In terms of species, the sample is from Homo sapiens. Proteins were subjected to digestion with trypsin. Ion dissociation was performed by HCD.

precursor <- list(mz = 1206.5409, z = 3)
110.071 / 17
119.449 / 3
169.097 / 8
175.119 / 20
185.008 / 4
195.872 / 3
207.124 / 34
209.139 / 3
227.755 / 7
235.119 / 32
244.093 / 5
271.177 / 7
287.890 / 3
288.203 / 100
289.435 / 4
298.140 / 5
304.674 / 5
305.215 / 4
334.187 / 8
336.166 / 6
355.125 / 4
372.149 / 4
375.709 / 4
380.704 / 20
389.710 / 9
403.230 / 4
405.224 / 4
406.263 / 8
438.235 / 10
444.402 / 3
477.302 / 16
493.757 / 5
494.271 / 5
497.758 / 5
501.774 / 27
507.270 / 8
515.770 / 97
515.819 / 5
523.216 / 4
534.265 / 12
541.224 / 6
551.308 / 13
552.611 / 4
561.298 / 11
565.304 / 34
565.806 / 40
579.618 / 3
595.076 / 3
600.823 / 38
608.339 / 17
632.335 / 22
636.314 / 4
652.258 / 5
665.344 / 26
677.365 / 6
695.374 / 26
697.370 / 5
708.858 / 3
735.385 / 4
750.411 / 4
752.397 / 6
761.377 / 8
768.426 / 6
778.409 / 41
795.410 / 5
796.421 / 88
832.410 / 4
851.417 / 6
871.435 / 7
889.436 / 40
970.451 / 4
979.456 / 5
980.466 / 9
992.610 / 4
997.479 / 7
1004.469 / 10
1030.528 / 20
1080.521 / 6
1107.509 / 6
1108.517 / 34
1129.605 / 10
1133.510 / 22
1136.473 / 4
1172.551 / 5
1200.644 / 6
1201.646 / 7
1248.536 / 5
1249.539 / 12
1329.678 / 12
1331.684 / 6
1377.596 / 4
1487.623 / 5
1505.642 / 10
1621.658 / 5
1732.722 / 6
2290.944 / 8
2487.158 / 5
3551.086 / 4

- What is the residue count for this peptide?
  Its length is 31 residues.

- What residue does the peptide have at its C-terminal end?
  R, arginine.

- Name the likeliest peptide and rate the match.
  [TMTpro]-TAMSTPHVAEPAENEQDEQDEN[Deamidated]GAEASADLR, probability 0.99

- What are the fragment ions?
    288.203 y2+
  515.770 b7++
  796.421 b5+
  778.409 b5-H2O+
  565.806 b8++ iso1
  889.436 y9+
  600.823 b9++
  207.124 int(PH-CO)
  565.304 b8++
  235.119 int(PH)
  665.344 b10++
  695.374 b4+
  632.335 y6+
  1133.510 y11+
  175.119 y1+
  1030.528 b7+
  608.339 b3+
  110.071 imm. H
  477.302 b2+
  1329.678 b10+
  534.265 int(PHVAE)
  561.298 y5+
  1505.642 y14+
  1004.469 y10+
  1129.605 b8+
  169.097 int(PA)
  761.377 y7+
  334.187 int(PHV)
  406.263 b1+
  271.177 y2-NH3+
  1201.646 b9+ iso1
  871.435 y9-H2O+
  1200.644 b9+
  677.365 b4-H2O+
  768.426 a5+
  336.166 int(TPH)
  541.224 int(PAENE)
  298.140 int(AEP)
  1248.536 y12+
  244.093 int(EN)
  1487.623 y14-H2O+
  832.410 y8+
  1136.473 y21-NH3++
  305.215 tag ion
  403.230 y3+
  405.224 int(PHVA)
  372.149 int(NEQ)